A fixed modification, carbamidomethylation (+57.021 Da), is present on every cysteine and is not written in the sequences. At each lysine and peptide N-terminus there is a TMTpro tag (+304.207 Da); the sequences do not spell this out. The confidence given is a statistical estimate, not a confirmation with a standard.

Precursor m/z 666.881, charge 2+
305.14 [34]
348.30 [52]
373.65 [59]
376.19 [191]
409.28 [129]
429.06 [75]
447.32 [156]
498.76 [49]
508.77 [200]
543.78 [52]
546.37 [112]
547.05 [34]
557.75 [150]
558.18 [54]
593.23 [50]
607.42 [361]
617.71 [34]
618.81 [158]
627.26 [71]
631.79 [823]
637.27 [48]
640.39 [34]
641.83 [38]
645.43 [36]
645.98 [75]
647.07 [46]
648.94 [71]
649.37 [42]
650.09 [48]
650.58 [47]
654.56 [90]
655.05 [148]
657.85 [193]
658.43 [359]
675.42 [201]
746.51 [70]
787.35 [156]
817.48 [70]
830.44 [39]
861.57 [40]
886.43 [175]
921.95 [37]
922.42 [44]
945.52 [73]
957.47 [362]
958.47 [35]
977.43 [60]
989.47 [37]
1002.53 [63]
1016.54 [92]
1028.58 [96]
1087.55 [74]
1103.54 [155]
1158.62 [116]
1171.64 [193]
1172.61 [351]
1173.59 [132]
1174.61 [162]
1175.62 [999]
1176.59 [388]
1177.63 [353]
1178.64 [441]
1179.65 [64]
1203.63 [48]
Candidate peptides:
1) AAVEAAQAAAR [near certain]
Modifications: only the fixed ones
Elemental formula: C50[13C]7H98N16[15N]2O18
Calculated mass: 1331.7482 Da
Source protein: Lon protease (lon, A0ABY3WGJ4)
Position in protein: 41-51
Protein's organism: Streptomyces formicae
Residues the ladder does not order: none
Labelled peaks: [(348.30, "a1"), (376.19, "b1"), (447.32, "b2"), (546.37, "b3"), (657.85, "p-18^2"), (675.42, "b4"), (746.51, "b5"), (787.35, "y8"), (817.48, "b6"), (886.43, "y9"), (945.52, "b7"), (957.47, "y10"), (958.47, "y10+i"), (1016.54, "b8"), (1087.55, "b9"), (1158.62, "b10")]

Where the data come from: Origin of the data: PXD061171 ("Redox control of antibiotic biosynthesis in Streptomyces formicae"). This one is from Streptomyces formicae. Experimental condition: material: whole-cell biomass; medium: SFM agar; time: 5 days growth. Digestion was done with trypsin. Mass spectrometer Orbitrap Eclipse, fragmentation CID. Fragment m/z values are accurate only to about 0.5.